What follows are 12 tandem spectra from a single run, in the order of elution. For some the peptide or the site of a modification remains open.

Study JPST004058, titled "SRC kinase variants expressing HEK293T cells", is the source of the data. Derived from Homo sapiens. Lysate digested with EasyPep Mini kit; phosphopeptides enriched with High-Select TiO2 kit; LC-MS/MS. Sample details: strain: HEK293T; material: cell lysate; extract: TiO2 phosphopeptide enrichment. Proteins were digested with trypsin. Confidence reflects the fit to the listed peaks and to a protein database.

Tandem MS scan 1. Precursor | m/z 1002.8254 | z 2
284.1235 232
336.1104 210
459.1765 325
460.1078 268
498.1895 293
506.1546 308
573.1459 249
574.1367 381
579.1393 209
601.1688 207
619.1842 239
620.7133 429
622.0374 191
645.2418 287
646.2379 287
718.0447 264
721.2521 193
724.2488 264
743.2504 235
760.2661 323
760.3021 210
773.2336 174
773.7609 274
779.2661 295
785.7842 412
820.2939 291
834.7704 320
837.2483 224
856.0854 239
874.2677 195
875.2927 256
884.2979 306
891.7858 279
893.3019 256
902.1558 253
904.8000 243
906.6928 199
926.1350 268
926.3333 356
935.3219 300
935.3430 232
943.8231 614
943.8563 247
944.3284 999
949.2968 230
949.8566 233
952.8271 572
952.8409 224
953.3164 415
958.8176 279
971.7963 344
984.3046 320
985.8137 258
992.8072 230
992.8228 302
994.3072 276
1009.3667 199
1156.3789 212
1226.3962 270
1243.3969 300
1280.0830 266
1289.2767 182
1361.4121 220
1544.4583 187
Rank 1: no reliable match

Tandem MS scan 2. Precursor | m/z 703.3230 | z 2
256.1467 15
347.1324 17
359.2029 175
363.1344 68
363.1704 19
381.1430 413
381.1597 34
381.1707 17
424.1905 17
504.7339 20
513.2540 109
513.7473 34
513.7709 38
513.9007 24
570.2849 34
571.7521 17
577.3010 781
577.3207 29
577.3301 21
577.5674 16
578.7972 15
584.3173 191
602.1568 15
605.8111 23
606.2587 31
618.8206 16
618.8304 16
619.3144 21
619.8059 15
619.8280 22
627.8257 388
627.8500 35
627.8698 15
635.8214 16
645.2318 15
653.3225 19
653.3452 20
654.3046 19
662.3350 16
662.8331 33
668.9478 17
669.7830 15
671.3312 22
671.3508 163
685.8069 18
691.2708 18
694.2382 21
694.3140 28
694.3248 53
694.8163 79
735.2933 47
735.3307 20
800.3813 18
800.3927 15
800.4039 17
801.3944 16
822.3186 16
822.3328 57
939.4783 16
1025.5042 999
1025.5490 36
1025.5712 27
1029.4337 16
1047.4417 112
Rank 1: unassigned

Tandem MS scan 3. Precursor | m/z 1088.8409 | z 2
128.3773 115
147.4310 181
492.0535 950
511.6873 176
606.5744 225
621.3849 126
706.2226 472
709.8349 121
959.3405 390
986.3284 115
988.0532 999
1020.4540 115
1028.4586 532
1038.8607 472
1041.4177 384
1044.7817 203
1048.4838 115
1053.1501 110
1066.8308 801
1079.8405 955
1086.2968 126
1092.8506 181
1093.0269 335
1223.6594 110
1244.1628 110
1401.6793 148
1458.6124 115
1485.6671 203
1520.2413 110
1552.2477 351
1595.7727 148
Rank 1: no confident match

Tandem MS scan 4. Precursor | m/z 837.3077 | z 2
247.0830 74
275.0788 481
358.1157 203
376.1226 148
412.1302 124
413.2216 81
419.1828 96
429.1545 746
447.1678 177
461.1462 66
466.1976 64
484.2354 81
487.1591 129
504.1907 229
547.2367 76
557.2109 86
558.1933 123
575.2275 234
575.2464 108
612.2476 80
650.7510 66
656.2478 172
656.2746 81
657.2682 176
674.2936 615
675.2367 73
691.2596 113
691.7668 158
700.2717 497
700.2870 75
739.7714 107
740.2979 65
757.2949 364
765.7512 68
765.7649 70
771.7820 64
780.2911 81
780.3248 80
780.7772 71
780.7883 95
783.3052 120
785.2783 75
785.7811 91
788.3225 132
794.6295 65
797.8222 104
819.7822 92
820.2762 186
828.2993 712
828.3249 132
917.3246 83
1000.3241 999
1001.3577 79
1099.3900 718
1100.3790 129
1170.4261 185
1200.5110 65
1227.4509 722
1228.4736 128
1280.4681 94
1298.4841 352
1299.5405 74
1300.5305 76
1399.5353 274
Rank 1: NC[Carbamidomethyl]TAGAVY[Phospho]TY[Phospho]HEK, probability 0.99
Source protein: Nitric oxide synthase-interacting protein (NOSIP, Q9Y314) | Organism: Homo sapiens
Fragment annotation:
- 413.2216: y_3
- 656.2478: y_4
- 757.2949: y_5
- 1000.3241: y_6
- 1099.3900: y_7
- 1170.4261: y_8
- 1227.4509: y_9
- 1298.4841: y_10
- 1399.5353: y_11
- 700.2717: y_11 2+
- 780.2911: y_12 2+
- 275.0788: b_2
- 376.1226: b_3
- 447.1678: b_4
- 504.1907: b_5
- 575.2275: b_6
- 674.2936: b_7
- 917.3246: b_8
- 1280.4681: y_10-H2O
- 691.2596: y_11-H2O 2+
- 691.7668: y_11-NH3 2+
- 771.7820: y_12-NH3 2+
- 358.1157: b_3-H2O
- 429.1545: b_4-H2O
- 487.1591: b_5-NH3
- 557.2109: b_6-H2O
- 558.1933: b_6-NH3
- 656.2746: b_7-H2O
- 657.2682: b_7-NH3
- 1001.3577: b_9-NH3
- 247.0830: a_2
- 788.3225: p-H3PO4 2+
- 828.2993: p-H2O 2+
- 780.7883: y_12 2+ 13C

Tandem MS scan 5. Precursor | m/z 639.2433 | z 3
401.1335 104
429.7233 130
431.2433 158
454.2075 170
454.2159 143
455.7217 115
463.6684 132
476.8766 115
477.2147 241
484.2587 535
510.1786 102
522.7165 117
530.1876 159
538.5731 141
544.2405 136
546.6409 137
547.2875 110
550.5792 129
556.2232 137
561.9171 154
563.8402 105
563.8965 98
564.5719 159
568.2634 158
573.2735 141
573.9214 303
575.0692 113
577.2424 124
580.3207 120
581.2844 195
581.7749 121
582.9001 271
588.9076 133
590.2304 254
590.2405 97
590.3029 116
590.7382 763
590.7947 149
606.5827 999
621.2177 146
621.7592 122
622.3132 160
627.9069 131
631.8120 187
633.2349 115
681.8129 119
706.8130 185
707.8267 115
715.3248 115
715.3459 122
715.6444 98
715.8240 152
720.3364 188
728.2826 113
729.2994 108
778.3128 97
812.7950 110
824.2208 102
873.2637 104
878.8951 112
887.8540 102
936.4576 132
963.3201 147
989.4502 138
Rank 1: AGYS[Phospho]T[Phospho]DESSSSSLHATR, probability 0.20; AGYS[Phospho]TDES[Phospho]SSSSLHATR, probability 0.15; AGYS[Phospho]TDESS[Phospho]SSSLHATR, probability 0.10; AGY[Phospho]STDESS[Phospho]SSSLHATR, probability 0.05
Same sequence; the site is what is uncertain.
Fragment annotation (best match):
- 484.2587: y_4
- 429.7233: y_8 2+
- 581.2844: y_11 2+
- 729.2994: y_13 2+
- 812.7950: y_14 2+
- 580.3207: y_5-NH3
- 873.2637: b_8-H3PO4
- 606.5827: p-H3PO4 3+
- 633.2349: p-H2O 3+

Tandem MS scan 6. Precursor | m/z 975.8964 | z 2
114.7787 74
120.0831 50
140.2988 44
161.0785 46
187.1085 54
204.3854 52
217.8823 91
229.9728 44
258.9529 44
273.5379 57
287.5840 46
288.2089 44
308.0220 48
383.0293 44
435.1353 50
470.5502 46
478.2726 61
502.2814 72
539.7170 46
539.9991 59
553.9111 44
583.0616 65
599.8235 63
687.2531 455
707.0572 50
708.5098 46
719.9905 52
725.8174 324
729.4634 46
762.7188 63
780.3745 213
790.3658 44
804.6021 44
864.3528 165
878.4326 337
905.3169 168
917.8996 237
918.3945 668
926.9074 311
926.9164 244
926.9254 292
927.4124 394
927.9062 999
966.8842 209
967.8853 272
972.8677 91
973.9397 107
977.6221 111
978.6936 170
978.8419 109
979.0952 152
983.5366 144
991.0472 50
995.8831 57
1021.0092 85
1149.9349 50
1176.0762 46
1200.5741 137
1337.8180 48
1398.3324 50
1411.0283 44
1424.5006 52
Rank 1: SVY[Phospho]ATMGDHENRS[Phospho]PVK, probability 0.65; S[Phospho]VYATMGDHENRS[Phospho]PVK, probability 0.25
Same sequence; the site is what is uncertain.
Source protein: Msx2-interacting protein (SPEN, Q96T58) | Organism: Homo sapiens
Fragment annotation (best match):
- 780.3745: y_6
- 725.8174: y_12 2+
- 187.1085: b_2
- 905.3169: b_8
- 926.9074: p-H3PO4 2+
- 966.8842: p-H2O 2+
- 927.4124: p-H3PO4 2+ 13C

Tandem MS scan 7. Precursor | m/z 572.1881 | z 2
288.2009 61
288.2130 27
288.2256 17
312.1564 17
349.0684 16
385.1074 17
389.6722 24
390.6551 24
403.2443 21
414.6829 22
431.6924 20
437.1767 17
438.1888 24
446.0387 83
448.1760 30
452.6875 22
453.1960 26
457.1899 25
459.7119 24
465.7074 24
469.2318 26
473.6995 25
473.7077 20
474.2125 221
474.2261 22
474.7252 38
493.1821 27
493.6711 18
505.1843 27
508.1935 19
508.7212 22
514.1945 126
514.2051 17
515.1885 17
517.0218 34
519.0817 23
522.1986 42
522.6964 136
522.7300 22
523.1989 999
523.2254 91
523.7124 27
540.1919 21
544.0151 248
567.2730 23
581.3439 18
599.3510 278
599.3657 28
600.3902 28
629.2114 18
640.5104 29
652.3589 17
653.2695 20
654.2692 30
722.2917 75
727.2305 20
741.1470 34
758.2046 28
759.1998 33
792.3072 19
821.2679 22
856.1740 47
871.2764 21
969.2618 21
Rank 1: unidentified

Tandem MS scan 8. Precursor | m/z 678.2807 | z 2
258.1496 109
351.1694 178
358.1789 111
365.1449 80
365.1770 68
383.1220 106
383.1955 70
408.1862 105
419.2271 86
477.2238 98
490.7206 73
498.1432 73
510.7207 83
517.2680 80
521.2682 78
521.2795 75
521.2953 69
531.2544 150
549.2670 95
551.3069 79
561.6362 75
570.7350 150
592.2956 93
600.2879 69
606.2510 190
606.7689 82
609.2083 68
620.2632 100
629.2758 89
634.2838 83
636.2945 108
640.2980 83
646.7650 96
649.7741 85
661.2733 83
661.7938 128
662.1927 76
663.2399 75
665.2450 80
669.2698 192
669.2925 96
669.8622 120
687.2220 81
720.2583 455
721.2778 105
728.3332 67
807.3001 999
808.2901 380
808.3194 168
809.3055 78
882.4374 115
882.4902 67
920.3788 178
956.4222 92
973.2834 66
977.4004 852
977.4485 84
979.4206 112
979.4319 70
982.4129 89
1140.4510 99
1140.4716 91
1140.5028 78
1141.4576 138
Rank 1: GSAYGLSGADSY[Phospho]K, probability 0.98
Source protein: RNA-binding protein 5 (RBM5, P52756) | Organism: Homo sapiens
Fragment annotation:
- 663.2399: y_5
- 720.2583: y_6
- 807.3001: y_7
- 920.3788: y_8
- 977.4004: y_9
- 1140.4510: y_10
- 570.7350: y_10 2+
- 606.2510: y_11 2+
- 649.7741: y_12 2+
- 549.2670: b_6
- 636.2945: b_7
- 531.2544: b_6-H2O
- 669.2698: p-H2O 2+
- 1141.4576: y_10 13C

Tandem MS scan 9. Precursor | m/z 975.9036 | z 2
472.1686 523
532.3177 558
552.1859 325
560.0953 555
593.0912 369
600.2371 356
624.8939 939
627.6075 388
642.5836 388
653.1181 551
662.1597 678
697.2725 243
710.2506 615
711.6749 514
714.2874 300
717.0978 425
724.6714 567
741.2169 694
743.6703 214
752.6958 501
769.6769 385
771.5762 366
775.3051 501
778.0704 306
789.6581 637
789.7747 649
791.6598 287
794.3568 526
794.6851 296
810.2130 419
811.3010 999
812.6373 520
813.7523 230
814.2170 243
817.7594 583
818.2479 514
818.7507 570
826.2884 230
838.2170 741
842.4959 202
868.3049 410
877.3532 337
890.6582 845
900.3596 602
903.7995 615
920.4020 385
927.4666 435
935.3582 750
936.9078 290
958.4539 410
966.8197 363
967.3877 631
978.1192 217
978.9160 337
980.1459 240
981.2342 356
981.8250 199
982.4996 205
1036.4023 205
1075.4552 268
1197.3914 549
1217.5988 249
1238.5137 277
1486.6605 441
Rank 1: KVY[Phospho]ENYPTYDLT[Phospho]ER, probability 0.60; KVY[Phospho]ENYPTY[Phospho]DLTER, probability 0.25
Same sequence; the site is what is uncertain.
Source protein: Protein DEK (DEK, P35659) | Organism: Homo sapiens
Fragment annotation (best match):
- 600.2371: b_4
- 714.2874: b_5
- 877.3532: b_6
- 1075.4552: b_8
- 1238.5137: b_9
- 967.3877: p-NH3 2+

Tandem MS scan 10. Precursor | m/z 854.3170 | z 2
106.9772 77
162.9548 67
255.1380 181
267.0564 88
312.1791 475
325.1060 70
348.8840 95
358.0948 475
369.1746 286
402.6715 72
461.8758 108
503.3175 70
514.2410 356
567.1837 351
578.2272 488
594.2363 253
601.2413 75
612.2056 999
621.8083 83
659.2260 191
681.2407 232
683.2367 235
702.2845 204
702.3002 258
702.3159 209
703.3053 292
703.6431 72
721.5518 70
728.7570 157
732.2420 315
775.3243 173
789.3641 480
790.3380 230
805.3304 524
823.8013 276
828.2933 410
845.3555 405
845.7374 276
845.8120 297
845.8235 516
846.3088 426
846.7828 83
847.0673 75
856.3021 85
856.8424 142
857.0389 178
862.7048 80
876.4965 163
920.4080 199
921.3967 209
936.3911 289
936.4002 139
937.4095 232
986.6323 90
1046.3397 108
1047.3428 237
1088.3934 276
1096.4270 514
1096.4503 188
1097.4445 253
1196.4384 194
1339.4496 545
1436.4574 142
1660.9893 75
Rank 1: unidentified

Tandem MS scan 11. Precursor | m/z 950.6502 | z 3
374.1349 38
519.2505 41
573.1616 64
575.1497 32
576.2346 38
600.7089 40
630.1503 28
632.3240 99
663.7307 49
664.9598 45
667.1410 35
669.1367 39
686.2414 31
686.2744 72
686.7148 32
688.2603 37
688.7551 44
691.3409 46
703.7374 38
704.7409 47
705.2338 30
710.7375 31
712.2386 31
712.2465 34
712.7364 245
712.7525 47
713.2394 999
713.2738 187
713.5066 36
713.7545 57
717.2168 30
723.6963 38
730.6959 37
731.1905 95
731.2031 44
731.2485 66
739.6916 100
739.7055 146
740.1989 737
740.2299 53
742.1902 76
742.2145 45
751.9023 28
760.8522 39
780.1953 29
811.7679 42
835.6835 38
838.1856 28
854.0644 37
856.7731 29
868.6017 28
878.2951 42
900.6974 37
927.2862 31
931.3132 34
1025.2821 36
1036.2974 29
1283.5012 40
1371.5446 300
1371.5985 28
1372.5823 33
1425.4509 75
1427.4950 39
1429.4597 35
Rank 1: not identified

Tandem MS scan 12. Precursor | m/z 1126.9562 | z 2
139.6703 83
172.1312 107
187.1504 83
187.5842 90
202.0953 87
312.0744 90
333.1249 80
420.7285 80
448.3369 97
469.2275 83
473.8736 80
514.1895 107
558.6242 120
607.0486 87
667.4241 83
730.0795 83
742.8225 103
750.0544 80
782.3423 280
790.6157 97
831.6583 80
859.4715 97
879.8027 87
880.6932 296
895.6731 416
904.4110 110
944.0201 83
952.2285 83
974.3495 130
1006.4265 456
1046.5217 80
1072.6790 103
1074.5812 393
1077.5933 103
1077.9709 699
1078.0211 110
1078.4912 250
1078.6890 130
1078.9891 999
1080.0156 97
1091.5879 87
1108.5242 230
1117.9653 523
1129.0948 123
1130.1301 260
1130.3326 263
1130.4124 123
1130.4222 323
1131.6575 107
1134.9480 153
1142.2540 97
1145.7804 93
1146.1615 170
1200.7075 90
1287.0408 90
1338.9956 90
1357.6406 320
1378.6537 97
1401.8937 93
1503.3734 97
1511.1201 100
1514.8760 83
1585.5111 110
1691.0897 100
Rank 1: unknown